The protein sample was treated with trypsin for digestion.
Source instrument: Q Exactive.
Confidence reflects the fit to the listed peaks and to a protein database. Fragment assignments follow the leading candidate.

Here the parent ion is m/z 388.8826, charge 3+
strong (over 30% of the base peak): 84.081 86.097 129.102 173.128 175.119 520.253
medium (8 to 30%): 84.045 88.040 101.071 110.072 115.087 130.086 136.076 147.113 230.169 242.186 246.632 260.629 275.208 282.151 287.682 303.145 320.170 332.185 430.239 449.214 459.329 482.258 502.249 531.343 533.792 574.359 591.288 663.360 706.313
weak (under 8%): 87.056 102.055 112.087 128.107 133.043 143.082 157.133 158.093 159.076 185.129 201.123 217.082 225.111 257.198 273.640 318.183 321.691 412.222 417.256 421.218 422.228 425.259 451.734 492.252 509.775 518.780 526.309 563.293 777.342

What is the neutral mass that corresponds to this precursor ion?
From (m/z − 1.00728) × 3 we get 1163.626 Da.

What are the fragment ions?
y1 +K = 147.113; y2 +K = 275.208; y4 +AL = 459.329; y4(2+) = 230.169; y5 +D = 574.359; y5(2+) = 287.682; b2 +YR = 320.170; b3 +E = 449.214; b3(2+) = 225.111; b4 +A = 520.253; b4(2+) = 260.629; b5 +A = 591.288; b6 +D = 706.313; b9(2+) +ALK = 509.775; y1-H2O = 129.102; y1-NH3 = 130.086; y2-H2O = 257.198; b2-NH3 = 303.145; a3 = 421.218; a5 = 563.293; int. AA-CO = 115.087; int. AA = 143.082; int. AL-CO = 157.133; int. AL = 185.129; int. LK = 242.186; Imm-E-H2O = 84.045; Imm-K-NH3 = 84.081; Imm-L/I = 86.097; Imm-D = 88.040; Imm-E = 102.055; Imm-R-NH3 = 112.087; Imm-Y = 136.076

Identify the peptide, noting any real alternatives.
1. YREAADALKK: 0.99